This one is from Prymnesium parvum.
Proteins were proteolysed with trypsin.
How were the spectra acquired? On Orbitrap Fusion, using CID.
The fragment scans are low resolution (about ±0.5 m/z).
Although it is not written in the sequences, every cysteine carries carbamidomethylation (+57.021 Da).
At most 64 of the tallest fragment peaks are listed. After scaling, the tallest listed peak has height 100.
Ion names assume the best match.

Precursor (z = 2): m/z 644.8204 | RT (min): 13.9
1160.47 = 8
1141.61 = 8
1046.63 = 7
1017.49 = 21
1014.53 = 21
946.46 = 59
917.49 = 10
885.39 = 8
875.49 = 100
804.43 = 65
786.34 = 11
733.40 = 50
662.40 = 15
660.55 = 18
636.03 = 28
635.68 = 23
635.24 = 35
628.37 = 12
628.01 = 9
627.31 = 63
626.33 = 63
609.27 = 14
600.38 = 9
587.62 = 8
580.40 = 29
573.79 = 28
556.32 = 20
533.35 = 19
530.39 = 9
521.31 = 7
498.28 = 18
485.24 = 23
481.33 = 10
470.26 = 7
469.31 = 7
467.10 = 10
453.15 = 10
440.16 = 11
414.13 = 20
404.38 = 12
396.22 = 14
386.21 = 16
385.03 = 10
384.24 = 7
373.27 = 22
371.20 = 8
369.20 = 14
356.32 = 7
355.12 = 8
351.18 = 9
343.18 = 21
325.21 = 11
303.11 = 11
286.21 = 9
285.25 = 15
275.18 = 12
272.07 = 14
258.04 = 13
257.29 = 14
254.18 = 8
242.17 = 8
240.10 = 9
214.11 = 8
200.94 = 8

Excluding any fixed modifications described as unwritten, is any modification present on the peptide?
No, none to report.

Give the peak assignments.
275.18 y2, 404.38 y3, 533.35 y4, 662.40 y5, 733.40 y6, 804.43 y7, 875.49 y8, 946.46 y9, 1017.49 y10, 573.79 y11²⁺, 272.07 b3, 343.18 b4, 414.13 b5, 485.24 b6, 556.32 b7, 627.31 b8, 885.39 b10, 1014.53 b11, 257.29 y2-H2O, 254.18 b3-H2O, 325.21 b4-H2O, 396.22 b5-H2O, 386.21 a5 or y3-H2O, 609.27 b8-H2O or y12²⁺, 635.68 precursor-H2O²⁺

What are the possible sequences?
* AAEAAAAAEEEKK [firm, 99%]